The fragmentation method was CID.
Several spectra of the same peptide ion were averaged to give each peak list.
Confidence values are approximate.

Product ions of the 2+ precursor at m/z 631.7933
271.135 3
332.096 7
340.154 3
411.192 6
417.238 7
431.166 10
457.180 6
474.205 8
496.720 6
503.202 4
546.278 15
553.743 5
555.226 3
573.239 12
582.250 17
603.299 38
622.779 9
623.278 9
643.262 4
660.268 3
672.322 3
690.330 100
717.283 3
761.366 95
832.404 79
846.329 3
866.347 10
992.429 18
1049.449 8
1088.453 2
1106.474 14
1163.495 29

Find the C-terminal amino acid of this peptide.
Residue: arginine (R).

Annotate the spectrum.
690.330 (y6), 761.366 (y7), 832.404 (y8), 603.299 (y5), 1163.495 (y12), 992.429 (y9), 582.250 (y12++), 546.278 (y4), 1106.474 (y11), 573.239 (b7), 431.166 (b5), 623.278 (p-NH3++), 622.779 (p-H2O++), 1049.449 (y10), 332.096 (int GGGC[Carbamidomethyl]), 417.238 (y3), 496.720 (y9++), 553.743 (y11++), 846.329 (b10), 660.268 (b8), 271.135 (b4), 555.226 (b7-H2O), 717.283 (b9), 672.322 (y6-H2O), 1088.453 (b12)

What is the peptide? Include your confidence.
VGGGC[Carbamidomethyl]AASGEELR - 99%

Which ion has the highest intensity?
What appears at m/z 690.330 is y6, namely the last 6 residues (SGEELR), charge 1+.

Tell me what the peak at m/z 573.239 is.
At m/z 573.239: b7, corresponding to the first 7 residues (VGGGCAA), charge 1+.

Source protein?
Acetolactate synthase 1, chloroplastic (ALS1, Q41768), residues 274 to 286.

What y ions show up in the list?
y3, y4, y5, y6, y7, y8, y9, y10, y11 and y12.